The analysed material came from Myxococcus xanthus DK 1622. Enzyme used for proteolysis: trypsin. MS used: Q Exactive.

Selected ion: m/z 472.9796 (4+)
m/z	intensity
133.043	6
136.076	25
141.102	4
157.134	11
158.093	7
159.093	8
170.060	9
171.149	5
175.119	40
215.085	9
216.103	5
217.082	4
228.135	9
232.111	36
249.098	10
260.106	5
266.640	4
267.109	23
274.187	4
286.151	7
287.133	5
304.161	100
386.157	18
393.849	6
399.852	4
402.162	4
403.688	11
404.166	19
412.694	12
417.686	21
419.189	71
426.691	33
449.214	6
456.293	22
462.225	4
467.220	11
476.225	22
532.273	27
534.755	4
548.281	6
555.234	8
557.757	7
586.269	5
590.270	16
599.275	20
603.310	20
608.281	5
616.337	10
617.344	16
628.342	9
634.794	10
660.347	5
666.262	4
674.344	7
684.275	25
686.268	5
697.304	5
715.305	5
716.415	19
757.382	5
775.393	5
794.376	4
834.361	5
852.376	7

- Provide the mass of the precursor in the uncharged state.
  Mass (neutral) 1887.889 Da, computed as (m/z − 1.00728) × 4.

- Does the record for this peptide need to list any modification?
  Negative.

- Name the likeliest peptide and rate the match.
  EHHPDVHVYTAAIDER, probability 99%

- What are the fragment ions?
  304.16 is y2, 419.19 is y3, 175.12 is y1, 426.69 is b7 2+, 532.27 is y4, 136.08 is Imm-Y, 267.11 is b2, 476.23 is b8 2+, 417.69 is b7-H2O 2+, 599.28 is b10-H2O 2+, 603.31 is y5, 404.17 is b3, 386.16 is b3-H2O, 467.22 is b8-H2O 2+, 634.79 is b11-H2O 2+, 249.10 is b2-H2O, 158.09 is y1-NH3, 557.76 is b9 2+, 852.38 is b7, 286.15 is y2-H2O, 674.34 is y6, 449.21 is int. HPDV, 548.28 is int. PDVHV, 757.38 is y7-H2O, 697.30 is b6-H2O, 834.36 is b7-H2O, 608.28 is b10 2+, 775.39 is y7, 287.13 is y2-NH3, 266.64 is y4 2+, 402.16 is y3-NH3

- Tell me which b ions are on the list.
  b2, b3, b7, b8, b9 and b10.